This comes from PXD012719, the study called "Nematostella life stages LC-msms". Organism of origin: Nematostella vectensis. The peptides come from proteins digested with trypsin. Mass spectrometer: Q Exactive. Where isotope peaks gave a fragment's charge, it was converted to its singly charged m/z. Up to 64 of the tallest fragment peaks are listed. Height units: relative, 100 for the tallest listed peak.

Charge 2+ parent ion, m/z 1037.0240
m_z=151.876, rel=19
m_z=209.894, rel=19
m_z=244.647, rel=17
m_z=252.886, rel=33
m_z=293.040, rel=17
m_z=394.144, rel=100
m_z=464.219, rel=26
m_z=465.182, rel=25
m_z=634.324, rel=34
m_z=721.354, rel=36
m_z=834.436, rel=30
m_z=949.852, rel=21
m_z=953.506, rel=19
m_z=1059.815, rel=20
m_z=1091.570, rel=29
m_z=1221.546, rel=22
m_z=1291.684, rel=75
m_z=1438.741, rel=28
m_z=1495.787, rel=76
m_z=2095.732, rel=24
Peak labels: 394.144: b3, 464.219: y4, 465.182: b4, 634.324: y6, 721.354: y7, 834.436: y8, 1091.570: y11, 1291.684: y13, 1438.741: y14, 1495.787: y15
Putative peptide: MFDALGFSLGSLLSGLAMDK
Confidence in the match: 0.99
PTMs: none; Chemical formula: C93H149N21O28S2; Monoisotopic mass: 2072.0322 Da; Share of listed intensity explained: 68%; Bond coverage: 10 of 19; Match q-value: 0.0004; Neutral mass: 2072.033 Da; Residues whose order the peaks leave open: M1-D3, S8-L9, G10-L12, G15-L16, A17-K20